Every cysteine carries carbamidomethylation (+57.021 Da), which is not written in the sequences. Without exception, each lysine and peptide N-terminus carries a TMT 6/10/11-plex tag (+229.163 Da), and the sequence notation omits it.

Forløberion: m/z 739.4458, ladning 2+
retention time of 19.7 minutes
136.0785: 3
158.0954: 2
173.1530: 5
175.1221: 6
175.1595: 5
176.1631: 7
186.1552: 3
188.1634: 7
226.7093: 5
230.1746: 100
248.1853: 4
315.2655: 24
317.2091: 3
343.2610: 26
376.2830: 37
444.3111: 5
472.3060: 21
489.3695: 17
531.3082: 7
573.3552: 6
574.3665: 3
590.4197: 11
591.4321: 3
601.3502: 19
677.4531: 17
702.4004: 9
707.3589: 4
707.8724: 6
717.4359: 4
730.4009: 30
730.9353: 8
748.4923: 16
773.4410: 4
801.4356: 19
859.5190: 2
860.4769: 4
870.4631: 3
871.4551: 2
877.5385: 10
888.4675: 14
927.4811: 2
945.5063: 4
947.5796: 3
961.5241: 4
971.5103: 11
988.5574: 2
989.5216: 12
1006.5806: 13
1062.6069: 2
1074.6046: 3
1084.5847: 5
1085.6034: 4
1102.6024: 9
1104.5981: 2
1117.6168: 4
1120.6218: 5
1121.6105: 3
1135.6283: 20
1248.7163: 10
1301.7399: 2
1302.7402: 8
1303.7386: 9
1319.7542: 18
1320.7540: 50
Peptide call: IEEEASTLK
Reliability: confident
Modifications: only the fixed ones | Theoretical neutral mass: 1476.8441 Da | Precursor error: +22.3 ppm | Backbone bonds with an ion: 8 of 8 | Observed mass: 1476.877 Da | Order not fixed by the main ion series: none
Peak annotations: tag ion (230.1746) | y1 (376.2830) | b4 (730.4009) | b1 (343.2610) | a1 (315.2655) | b2 (472.3060) | y8 (1135.6283) | b5 (801.4356) | b3 (601.3502) | y2 (489.3695) | y4 (677.4531) | y5 (748.4923) | b6 (888.4675) | y7 (1006.5806) | b7 (989.5216) | y3 (590.4197) | b7-H2O (971.5103) | y6 (877.5385) | b8 (1102.6024) | a4 (702.4004) | precursor-NH3 2+ (730.9353) | a3 (573.3552) | b8-H2O (1084.5847) | a2 (444.3111) | a6 (860.4769) | b8-H2O iso1 (1085.6034) | a5 (773.4410) | y8-H2O (1117.6168) | a7 (961.5241) | b6-H2O (870.4631) | y3 iso1 (591.4321) | a8 (1074.6046) | a3 iso1 (574.3665) | y6-H2O (859.5190) | b6-H2O iso1 (871.4551)

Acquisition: The sample is from Arabidopsis thaliana. Experimental condition: material: whole seedlings. The peptides result from digestion with trypsin. The spectra come from Q Exactive, and fragmentation was by HCD.